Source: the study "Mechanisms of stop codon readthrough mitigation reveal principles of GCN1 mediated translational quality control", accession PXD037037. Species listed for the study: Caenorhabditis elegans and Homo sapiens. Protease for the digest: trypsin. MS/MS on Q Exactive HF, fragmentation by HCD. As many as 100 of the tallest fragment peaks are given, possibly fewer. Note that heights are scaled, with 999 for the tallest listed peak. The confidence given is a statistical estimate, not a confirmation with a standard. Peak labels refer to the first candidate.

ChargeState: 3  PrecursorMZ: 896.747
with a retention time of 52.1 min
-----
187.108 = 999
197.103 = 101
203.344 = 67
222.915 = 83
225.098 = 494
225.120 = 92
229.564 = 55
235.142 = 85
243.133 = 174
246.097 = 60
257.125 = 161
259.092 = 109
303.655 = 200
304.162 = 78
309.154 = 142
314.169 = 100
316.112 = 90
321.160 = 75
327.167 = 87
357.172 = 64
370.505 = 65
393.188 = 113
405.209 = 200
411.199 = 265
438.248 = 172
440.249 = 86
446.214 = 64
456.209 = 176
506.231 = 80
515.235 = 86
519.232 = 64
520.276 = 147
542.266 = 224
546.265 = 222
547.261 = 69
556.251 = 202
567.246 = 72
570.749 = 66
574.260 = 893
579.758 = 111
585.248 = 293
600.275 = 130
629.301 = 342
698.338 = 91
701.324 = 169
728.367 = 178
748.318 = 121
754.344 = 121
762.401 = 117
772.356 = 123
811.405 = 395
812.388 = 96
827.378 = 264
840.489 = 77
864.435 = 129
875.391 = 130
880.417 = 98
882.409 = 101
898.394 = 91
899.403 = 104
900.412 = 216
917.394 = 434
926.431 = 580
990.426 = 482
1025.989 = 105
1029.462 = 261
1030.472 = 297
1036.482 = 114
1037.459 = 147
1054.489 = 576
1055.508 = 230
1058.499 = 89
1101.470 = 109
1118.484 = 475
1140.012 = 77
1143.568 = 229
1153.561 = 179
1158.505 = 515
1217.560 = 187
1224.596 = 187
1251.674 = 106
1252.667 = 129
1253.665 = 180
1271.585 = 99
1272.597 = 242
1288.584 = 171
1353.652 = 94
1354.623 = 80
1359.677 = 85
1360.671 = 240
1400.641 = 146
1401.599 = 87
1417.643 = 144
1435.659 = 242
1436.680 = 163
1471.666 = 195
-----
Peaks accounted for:
| m/z | ion |
|---|---|
| 304.162 | y2 |
| 405.209 | y3 |
| 542.266 | y4 |
| 629.301 | y5 |
| 728.367 | y6 |
| 875.391 | y7 |
| 990.426 | y8 |
| 1118.484 | y9 |
| 1217.560 | y10 |
| 1288.584 | y11 |
| 1417.643 | y12 |
| 225.098 | b2 |
| 411.199 | b4 |
| 574.260 | b5 |
| 772.356 | b7 |
| 900.412 | b8 |
| 1029.462 | b9 |
| 515.235 | b9(2+) |
| 1158.505 | b10 |
| 579.758 | b10(2+) |
| 1271.585 | b11 |
| 1400.641 | b12 |
| 1471.666 | b13 |
| 1030.472 | b18(2+) |
| 811.405 | y7-CH4SO |
| 926.431 | y8-CH4SO |
| 1054.489 | y9-CH4SO |
| 1101.470 | y9-NH3 |
| 1153.561 | y10-CH4SO |
| 600.275 | y10-H2O(2+) |
| 1224.596 | y11-CH4SO |
| 393.188 | b4-H2O |
| 556.251 | b5-H2O |
| 754.344 | b7-H2O |
| 882.409 | b8-H2O |
| 506.231 | b9-H2O(2+) |
| 570.749 | b10-H2O(2+) |
| 898.394 | b16-H2O(2+) |
| 197.103 | a2 |
| 546.265 | a5 |
| 187.108 | internal-SV |
| 243.133 | internal-EL |
| 259.092 | internal-EE |
| 309.154 | internal-PTQ-H2O |
| 314.169 | internal-LEA |
| 327.167 | internal-PTQ |
| 456.209 | internal-PTQE |
| 585.248 | internal-PTQEE |
| 698.338 | internal-PTQEEL |
Shortlist:
  HSSVYPTQEELEAVQN(deam)M(ox)VSHTER - 0.98
Mods: deamidation on N16 and oxidation on M17
Chemical formula: C112H174N32O43S
Matched intensity: 66%
Cleavages seen: 18 of 22
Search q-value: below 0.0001
From protein: Interleukin enhancer-binding factor 3 (ILF3, Q12906)
Protein positions: 18-40
Species: Homo sapiens
Observed mass: 2687.219 Da